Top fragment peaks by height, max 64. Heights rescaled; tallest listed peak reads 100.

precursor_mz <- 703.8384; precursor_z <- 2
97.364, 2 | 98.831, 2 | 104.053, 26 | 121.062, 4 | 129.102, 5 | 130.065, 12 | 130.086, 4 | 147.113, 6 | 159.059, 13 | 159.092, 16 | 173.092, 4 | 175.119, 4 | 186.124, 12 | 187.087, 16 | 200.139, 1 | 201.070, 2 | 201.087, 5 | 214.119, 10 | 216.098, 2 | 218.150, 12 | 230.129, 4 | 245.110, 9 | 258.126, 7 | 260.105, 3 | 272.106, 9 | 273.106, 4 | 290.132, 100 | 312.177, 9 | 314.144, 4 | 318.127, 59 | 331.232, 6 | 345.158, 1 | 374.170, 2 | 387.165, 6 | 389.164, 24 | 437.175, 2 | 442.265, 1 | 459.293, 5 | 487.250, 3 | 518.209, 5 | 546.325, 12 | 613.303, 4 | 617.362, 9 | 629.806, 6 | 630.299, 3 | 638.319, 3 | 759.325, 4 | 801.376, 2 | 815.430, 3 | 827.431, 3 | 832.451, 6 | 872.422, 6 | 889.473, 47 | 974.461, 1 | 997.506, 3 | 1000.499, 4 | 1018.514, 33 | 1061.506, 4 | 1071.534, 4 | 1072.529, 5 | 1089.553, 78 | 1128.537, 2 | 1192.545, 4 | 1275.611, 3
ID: MWAEGQSASQIAK (high)
Molecular formula: C60H95N17O20S
Matched intensity: 74%
Backbone bonds with an ion: 11 of 12
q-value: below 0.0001
Protein: GcrA cell cycle regulator (Pden_2043, A1B3P1)
Protein's organism: Paracoccus denitrificans
Peak labels:
- imm. M, 104.05
- y(1)-H2O, 129.10
- y(1)-NH3, 130.09
- y(1), 147.11
- imm. W, 159.09
- AE-CO internal, 173.09
- y(2)-H2O, 200.14
- AE internal, 201.09
- QS internal, 216.10
- y(2), 218.15
- a(2), 290.13
- b(2), 318.13
- y(3), 331.23
- QSAS internal, 374.17
- WAE internal, 387.17
- b(3), 389.16
- y(4)-NH3, 442.27
- y(4), 459.29
- b(4), 518.21
- y(5), 546.33
- y(6), 617.36
- y(12)-NH3²⁺, 629.81
- y(12)²⁺, 638.32
- y(8)-NH3, 815.43
- y(8), 832.45
- y(9), 889.47
- y(10)-H2O, 1000.50
- y(10), 1018.51
- y(11)-H2O, 1071.53
- y(11)-NH3, 1072.53
- y(11), 1089.55

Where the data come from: Sample origin: Paracoccus denitrificans SD1. The sample: material: cells. Digest: trypsin. The spectra come from Orbitrap Exploris 480, and fragmentation was by HCD.